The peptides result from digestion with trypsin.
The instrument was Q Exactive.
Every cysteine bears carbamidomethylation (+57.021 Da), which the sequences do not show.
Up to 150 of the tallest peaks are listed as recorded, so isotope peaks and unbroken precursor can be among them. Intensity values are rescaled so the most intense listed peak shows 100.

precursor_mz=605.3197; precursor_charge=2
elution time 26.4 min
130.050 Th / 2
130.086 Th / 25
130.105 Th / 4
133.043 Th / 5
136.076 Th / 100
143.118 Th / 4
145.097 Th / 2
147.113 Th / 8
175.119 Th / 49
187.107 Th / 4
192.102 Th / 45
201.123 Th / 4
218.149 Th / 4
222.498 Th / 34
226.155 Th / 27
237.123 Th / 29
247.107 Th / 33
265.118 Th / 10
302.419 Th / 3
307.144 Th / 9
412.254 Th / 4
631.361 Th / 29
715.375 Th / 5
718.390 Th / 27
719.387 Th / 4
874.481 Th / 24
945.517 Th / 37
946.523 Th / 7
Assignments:
immonium Y: 136.08
y(9): 945.52
b(2)-H2O: 247.11
y(5): 631.36
a(2): 237.12
y(6): 718.39
internal PK: 226.16
y(1)-NH3: 130.09
y(8): 874.48
b(2): 265.12
y(2): 307.14
y(1): 147.11
y(9) isotope: 946.52
immonium C(cam): 133.04
internal VSPK: 412.25
y(6) isotope: 719.39
internal VS: 187.11
What it could be:
  YTAGVSPKVCK (prob. 99%)
Modified residues: only the fixed ones
Elemental formula: C53H88N14O16S
Calculated mass: 1208.6223 Da
Explained intensity: 71%
Backbone bonds with an ion: 6 of 10
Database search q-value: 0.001
Precursor neutral mass: 1208.625 Da
Order not shown by the fragments: Y1-T2, G4-V5, P7-V9